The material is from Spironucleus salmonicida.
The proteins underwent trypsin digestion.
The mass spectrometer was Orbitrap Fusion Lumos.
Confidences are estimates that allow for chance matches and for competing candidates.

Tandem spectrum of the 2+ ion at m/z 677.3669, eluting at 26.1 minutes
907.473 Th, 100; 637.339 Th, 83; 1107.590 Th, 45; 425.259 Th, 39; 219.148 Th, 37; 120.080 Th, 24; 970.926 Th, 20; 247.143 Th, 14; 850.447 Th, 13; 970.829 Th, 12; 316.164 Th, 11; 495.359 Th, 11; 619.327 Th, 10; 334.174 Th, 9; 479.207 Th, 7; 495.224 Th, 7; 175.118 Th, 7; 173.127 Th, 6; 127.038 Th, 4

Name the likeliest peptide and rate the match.
VFSIGNVPDHLR (prob. 0.99)

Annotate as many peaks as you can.
120.080 Imm-F, 175.118 y1, 219.148 a2, 247.143 b2, 316.164 b3-H2O, 334.174 b3, 425.259 y3, 619.327 y5-H2O, 637.339 y5, 850.447 y7, 907.473 y8, 1107.590 y10

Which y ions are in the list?
y1, y3, y5, y7, y8 and y10.

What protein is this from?
Transglutaminase/protease-like domain-containing protein (SS50377_15023, V6LW09), residues 32 to 43.

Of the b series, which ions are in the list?
b2 and b3.

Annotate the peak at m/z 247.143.
m/z 247.143 corresponds to b2, i.e. the first 2 residues (VF), charge 1+.